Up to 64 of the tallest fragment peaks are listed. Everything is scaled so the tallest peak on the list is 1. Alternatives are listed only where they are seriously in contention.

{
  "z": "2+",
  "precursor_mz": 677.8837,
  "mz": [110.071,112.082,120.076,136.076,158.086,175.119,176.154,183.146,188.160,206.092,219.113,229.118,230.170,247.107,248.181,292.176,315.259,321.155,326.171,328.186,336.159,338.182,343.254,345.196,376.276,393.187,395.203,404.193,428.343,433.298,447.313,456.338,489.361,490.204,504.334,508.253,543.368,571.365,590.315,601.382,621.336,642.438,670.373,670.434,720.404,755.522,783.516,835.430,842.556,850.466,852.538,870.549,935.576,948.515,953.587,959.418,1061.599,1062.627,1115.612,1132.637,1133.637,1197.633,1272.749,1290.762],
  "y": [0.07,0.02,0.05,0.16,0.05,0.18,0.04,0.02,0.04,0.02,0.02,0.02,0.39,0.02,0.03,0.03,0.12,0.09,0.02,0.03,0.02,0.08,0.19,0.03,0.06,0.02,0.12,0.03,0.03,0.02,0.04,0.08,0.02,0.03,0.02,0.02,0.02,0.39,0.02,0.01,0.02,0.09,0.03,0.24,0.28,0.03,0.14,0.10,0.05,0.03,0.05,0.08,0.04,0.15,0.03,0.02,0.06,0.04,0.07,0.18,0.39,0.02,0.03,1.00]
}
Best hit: [TMT6plex]-LIDVISM[Oxidation]YR
ID confidence: 0.99
Not ruled out: nothing close
Calculated mass: 1353.7529 Da; Source protein: Apolipoprotein B-100 (APOB, P04114); Species: Homo sapiens; Measured neutral mass: 1353.753 Da; Order not fixed by the main ion series: none
Annotated peaks:
y1+ 175.119
y2+ 338.182
b1+ 343.254
b2+ 456.338
b3+ 571.365
b4+ 670.434
b5+ 783.516
b6+ 870.549
y2-NH3+ 321.155
y4-CH4SO+ 508.253
y5-CH4SO+ 621.336
y6-CH4SO+ 720.404
y7-CH4SO+ 835.430
y8-CH4SO+ 948.515
b6-H2O+ 852.538
b7-CH4SO+ 953.587
a1+ 315.259
a2+ 428.343
a3+ 543.368
a4+ 642.438
a5+ 755.522
a6+ 842.556
int. IDV 328.186
immonium Y 136.076
whole tag 230.170

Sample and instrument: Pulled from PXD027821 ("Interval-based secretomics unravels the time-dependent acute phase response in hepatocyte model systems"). The origin of the sample is Homo sapiens. The enzyme used for digestion was trypsin. Analysis was carried out on Q Exactive.